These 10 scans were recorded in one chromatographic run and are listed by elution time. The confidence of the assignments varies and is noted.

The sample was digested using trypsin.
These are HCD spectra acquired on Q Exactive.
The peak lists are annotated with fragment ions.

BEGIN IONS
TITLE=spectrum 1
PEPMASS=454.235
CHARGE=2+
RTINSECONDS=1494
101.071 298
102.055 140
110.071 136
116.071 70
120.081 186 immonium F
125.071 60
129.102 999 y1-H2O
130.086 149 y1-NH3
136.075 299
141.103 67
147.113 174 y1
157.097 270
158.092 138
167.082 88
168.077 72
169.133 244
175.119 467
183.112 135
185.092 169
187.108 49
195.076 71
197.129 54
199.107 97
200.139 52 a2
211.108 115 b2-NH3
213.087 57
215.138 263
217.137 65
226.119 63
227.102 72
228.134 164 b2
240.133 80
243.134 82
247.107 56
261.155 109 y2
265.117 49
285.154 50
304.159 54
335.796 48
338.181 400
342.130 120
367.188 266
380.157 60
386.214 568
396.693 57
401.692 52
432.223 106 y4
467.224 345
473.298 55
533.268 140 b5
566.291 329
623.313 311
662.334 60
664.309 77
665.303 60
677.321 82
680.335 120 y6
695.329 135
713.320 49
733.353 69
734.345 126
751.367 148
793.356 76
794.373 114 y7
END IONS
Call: INFTGNNK
Probability correct: 90%
Chemical formula: C39H62N12O13
Calculated mass: 906.4559 Da
Matched intensity: 25%
Backbone bonds with an ion: 6 of 7
Order not shown by the fragments: F3-T4

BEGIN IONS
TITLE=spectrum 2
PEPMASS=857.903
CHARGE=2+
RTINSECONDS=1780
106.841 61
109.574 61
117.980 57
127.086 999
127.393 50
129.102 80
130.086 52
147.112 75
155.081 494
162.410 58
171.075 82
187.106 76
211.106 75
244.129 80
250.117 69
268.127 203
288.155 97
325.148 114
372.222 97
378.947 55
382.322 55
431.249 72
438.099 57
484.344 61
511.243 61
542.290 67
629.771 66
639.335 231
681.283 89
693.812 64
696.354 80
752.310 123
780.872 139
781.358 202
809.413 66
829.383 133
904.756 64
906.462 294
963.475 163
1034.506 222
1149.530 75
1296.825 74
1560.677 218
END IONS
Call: no confident match

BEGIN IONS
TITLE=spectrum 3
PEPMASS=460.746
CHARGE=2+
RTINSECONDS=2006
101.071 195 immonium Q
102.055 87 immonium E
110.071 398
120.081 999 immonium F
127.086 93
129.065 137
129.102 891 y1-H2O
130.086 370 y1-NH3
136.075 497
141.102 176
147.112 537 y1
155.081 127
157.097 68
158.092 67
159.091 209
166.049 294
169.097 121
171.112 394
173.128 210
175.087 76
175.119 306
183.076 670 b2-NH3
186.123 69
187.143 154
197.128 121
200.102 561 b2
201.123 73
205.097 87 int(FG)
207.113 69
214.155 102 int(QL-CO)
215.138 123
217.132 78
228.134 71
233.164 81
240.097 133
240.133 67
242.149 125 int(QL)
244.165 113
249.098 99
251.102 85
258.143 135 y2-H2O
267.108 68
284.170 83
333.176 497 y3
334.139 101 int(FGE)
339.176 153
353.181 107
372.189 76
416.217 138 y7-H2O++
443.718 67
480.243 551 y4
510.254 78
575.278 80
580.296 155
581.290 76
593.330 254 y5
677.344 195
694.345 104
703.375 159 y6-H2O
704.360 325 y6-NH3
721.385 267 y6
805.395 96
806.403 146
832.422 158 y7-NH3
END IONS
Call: AQQLFGEK
Probability correct: 95%
Chemical formula: C41H65N11O13
Calculated mass: 919.4763 Da
Matched intensity: 55%
Backbone bonds with an ion: 5 of 7
Order not shown by the fragments: A1-Q2, G6-E7

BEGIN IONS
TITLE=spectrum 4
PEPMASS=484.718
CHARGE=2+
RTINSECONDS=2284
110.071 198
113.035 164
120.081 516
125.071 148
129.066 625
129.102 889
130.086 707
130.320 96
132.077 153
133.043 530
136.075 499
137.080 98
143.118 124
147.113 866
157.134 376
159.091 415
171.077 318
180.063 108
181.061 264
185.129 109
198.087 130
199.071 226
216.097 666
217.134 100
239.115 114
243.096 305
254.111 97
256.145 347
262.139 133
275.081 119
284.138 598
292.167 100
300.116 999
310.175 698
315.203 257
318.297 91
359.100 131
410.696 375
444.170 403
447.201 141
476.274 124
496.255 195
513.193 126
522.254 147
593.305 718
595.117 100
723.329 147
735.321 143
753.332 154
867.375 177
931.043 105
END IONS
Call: no reliable match

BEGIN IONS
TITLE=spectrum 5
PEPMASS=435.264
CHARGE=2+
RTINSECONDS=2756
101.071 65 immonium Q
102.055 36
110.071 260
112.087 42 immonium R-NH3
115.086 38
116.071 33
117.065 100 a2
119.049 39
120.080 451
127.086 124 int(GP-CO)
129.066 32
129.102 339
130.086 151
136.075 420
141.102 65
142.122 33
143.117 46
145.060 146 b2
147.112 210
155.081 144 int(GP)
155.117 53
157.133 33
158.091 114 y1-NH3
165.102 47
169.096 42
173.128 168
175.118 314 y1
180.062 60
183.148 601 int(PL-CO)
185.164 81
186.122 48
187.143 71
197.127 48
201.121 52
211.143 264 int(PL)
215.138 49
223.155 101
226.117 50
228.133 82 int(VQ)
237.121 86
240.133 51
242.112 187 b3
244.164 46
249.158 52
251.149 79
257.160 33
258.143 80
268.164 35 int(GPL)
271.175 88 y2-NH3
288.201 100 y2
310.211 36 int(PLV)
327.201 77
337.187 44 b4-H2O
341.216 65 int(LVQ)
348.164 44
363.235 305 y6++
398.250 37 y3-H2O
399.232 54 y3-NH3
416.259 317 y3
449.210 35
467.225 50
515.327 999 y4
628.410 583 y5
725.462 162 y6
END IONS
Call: SGPLVQIR
Probability correct: 95%
Chemical formula: C38H68N12O11
Calculated mass: 868.5131 Da
Matched intensity: 58%
Backbone bonds with an ion: 6 of 7
Order not shown by the fragments: S1-G2

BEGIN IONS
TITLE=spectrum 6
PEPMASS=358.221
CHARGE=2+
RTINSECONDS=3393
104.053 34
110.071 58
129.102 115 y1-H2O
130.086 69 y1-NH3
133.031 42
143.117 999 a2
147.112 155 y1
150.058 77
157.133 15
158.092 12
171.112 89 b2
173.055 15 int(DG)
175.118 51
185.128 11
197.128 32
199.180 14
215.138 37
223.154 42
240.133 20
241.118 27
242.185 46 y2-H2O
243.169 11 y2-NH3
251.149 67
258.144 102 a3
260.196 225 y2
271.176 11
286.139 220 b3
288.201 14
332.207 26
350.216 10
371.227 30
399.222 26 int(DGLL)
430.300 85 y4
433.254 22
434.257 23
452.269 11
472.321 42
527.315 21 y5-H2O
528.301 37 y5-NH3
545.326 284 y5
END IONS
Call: AVDGLLK
Probability correct: 40%

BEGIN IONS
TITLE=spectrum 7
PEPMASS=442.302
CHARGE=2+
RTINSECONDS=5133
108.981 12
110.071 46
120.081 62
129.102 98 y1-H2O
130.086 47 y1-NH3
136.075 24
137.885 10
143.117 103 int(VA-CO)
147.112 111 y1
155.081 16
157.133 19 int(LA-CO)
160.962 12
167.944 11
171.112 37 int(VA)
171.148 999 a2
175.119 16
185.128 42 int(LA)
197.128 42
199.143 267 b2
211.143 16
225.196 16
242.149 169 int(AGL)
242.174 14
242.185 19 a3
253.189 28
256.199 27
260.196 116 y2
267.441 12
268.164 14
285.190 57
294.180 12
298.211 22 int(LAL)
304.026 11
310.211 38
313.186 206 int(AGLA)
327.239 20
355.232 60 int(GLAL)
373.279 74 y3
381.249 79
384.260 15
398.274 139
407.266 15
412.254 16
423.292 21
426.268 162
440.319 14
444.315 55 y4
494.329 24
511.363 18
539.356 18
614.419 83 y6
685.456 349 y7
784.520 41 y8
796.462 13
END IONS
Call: VVAGLALLK
Probability correct: 98%
Chemical formula: C42H78N10O10
Calculated mass: 882.5902 Da
Matched intensity: 74%
Backbone bonds with an ion: 7 of 8
Order not shown by the fragments: G4-L5

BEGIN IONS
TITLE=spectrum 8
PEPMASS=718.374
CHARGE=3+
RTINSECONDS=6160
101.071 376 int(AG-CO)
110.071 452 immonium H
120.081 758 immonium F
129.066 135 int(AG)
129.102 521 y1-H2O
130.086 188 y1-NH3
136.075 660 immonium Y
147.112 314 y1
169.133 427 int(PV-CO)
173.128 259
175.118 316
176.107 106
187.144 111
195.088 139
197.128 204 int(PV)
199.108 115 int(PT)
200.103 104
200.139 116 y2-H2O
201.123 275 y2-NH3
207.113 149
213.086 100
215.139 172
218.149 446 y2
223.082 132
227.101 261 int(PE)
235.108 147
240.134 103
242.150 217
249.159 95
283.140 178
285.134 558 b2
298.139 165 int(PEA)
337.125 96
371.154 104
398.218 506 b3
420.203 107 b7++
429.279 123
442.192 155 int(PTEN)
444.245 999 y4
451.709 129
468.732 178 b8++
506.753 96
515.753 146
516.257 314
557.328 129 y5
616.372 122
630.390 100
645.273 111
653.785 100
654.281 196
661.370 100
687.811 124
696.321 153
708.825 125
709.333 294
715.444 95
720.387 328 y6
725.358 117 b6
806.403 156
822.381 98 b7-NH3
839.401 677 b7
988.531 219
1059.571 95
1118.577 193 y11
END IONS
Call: FHLPTENPVAGNGVYLPEAK
Probability correct: 99%
Chemical formula: C99H149N25O29
Calculated mass: 2152.0953 Da
Matched intensity: 64%
Backbone bonds with an ion: 11 of 19
Order not shown by the fragments: F1-H2, P4-E6, A10-V14, P17-E18

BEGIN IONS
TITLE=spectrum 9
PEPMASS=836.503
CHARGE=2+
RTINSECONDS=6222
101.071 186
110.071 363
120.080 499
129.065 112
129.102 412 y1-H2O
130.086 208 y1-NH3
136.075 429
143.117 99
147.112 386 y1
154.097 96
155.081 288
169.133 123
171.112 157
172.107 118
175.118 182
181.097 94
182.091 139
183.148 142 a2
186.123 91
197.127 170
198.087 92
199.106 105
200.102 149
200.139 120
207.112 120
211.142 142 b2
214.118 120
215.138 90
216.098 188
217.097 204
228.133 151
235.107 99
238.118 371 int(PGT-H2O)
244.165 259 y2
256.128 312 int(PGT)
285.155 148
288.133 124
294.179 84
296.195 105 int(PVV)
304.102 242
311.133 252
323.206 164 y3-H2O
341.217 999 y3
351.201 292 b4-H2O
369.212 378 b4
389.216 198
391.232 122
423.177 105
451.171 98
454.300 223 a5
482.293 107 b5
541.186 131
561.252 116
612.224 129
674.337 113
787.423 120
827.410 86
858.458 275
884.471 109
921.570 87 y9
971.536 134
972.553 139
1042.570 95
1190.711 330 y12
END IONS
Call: LPGTLPTAPVVITAPPK
Probability correct: 90%
Chemical formula: C79H134N18O21
Calculated mass: 1670.9971 Da
Matched intensity: 40%
Backbone bonds with an ion: 7 of 16
Order not shown by the fragments: L1-P2, G3-T4, P6-A8, P9-A14

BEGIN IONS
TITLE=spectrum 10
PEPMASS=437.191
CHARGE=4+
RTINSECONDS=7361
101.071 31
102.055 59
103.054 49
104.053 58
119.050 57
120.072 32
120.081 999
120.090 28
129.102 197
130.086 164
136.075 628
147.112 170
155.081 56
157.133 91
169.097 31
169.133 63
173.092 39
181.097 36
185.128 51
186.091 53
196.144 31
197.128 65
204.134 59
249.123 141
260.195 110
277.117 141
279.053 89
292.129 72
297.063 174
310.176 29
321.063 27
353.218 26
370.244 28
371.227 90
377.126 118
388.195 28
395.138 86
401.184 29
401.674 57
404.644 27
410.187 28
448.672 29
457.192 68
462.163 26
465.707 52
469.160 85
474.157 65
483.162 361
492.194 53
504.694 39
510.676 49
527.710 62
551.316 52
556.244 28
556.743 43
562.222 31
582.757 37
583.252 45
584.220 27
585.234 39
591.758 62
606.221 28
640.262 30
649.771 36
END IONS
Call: none found